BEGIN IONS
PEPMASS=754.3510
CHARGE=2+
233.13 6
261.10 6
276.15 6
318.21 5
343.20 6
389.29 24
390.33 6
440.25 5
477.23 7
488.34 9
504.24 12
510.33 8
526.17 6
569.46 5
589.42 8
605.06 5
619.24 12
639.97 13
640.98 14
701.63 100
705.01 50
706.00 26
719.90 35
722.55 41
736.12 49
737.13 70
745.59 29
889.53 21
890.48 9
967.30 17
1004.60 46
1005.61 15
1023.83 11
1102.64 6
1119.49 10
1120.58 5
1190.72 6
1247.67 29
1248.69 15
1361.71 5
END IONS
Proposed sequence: M(ox)LGE(cam)DEGNTVLEK, 0.85
Explained intensity: 38%
Backbone bonds with an ion: 9 of 12
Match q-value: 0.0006
From protein: SWI/SNF global transcription activator complex subunit SWP82 (SWP82, P43554)
Protein's organism: Saccharomyces cerevisiae
Order not fixed by the main ion series: M1-L2, E6-N8
Fragment ions: y2 (276.15); y3 (389.29); y4 (488.34); y5 (589.42); y8 (889.53); y9 (1004.60); y10 (1190.72); y11 (1247.67); b2 (261.10); b3 (318.21); b4 (504.24); b5 (619.24); b10 (1119.49); b12 (1361.71); y6-H2O^2 (343.20); a2 (233.13); prec-H2O^2 (745.59); y3 isotope (390.33); y8 isotope (890.48); y9 isotope (1005.61); b10 isotope (1120.58); y11 isotope (1248.69)

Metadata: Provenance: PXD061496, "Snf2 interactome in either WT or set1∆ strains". In terms of species, the sample is from Saccharomyces cerevisiae. Conditions of this sample: material: Snf2-GFP affinity purification; extract: GFP nanobody pull-down, in-gel trypsin digest. Protease for the digest: trypsin. Instrument for these spectra: Orbitrap Fusion. Fragment m/z values are accurate only to about 0.5.